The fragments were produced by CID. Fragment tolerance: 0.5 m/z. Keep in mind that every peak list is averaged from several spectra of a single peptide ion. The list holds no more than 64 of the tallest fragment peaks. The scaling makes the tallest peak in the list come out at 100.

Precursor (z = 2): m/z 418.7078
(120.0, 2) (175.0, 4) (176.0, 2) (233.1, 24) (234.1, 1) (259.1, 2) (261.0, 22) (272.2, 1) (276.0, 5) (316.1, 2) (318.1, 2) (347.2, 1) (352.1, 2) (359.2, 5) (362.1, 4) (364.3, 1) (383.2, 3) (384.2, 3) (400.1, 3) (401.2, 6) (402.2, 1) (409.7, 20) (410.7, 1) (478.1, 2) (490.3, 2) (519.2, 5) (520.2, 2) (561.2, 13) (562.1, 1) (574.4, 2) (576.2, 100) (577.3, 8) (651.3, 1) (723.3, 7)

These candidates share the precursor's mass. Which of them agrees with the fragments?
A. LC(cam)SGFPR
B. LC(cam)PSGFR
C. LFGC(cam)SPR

C fits best. Count of matched b and y ions: 4 for A, 4 for B and 10 for C.

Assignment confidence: 0.99
Labelled peaks: 175.0: y1+; 359.2: y3+; 519.2: y4+; 576.2: y5+; 723.3: y6+; 362.1: y6++; 261.0: b2+; 318.1: b3+; 233.1: a2+; 409.7: precursor-H2O++; 120.0: F immonium; 520.2: y4+ M+1; 577.3: y5+ M+1